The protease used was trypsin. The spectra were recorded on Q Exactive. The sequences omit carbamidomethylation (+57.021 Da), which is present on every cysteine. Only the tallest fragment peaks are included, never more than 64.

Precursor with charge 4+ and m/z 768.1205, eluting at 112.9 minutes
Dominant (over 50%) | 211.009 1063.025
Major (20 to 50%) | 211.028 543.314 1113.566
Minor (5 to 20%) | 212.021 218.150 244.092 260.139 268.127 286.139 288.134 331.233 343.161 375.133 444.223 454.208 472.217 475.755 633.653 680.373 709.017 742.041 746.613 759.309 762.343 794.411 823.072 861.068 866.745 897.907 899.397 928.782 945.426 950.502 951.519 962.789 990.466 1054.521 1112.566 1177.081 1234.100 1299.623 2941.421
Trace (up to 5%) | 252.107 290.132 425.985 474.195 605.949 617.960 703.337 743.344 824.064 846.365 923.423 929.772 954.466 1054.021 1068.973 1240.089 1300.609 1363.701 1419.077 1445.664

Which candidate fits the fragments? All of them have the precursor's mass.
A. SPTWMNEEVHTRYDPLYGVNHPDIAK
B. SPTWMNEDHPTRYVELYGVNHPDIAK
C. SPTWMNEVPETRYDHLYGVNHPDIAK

The answer is SPTWMNEVPETRYDHLYGVNHPDIAK, option C. Number of matched b and y ions: 18 for A, 18 for B and 22 for C.

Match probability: 99%
Peak annotations:
y18^2: 1063.025
y10: 1113.566
y5: 543.314
y22^3: 866.745
internal TW: 288.134
y18^3: 709.017
internal MNE: 375.133
y9: 950.502
b3: 286.139
y21^3: 823.072
y22^2: 1299.623
y19^2: 1112.566
y21^2: 1234.100
y6: 680.373
b4-H2O: 454.208
internal NE: 244.092
y3: 331.233
internal TW-CO: 260.139
y19^3: 742.041
a4: 444.223
y16^3: 633.653
internal NEV: 343.161
y18-NH3^2: 1054.521
y20^2: 1177.081
b3-H2O: 268.127
internal PTWMNE: 759.309
y23^3: 928.782
y7: 794.411
y9^2: 475.755
y2: 218.150
b4: 472.217
internal PETRYD: 762.343
y12: 1363.701
y18-H2O^2: 1054.021
internal NH: 252.107